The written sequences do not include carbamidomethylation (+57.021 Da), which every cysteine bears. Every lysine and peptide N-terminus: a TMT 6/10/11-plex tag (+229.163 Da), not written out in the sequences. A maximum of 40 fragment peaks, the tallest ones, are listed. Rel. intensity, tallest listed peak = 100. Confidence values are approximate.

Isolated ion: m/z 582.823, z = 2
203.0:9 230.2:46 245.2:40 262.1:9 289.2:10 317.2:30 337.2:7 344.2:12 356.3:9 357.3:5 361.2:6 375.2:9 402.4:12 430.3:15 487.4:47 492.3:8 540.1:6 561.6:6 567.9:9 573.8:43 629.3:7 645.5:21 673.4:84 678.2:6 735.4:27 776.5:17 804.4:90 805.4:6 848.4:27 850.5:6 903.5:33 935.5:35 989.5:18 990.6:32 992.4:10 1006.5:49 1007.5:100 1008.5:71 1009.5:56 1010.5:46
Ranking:
#1 SLGWMVSR, 0.99
PTMs: only the fixed ones | Calculated mass: 1163.6324 Da | Explained intensity: 47% | Cleavages seen: 7 of 7 | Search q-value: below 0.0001 | Protein's organism: Mus musculus | Precursor neutral mass: 1163.631 Da
Annotation: [(262.1, "y2"), (361.2, "y3"), (492.3, "y4"), (678.2, "y5"), (735.4, "y6"), (848.4, "y7"), (317.2, "b1"), (430.3, "b2"), (487.4, "b3"), (673.4, "b4"), (804.4, "b5"), (903.5, "b6"), (990.6, "b7"), (344.2, "y3-NH3"), (289.2, "a1"), (402.4, "a2"), (776.5, "a5"), (573.8, "p-H2O++"), (805.4, "b5 isotope")]

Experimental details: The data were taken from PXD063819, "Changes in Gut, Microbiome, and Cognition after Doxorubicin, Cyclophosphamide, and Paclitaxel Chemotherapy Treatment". Sample source (organism): Mus musculus. Proteolysis: trypsin. MS instrument: Orbitrap Eclipse. Fragment masses are of low resolution, good to about 0.5 m/z.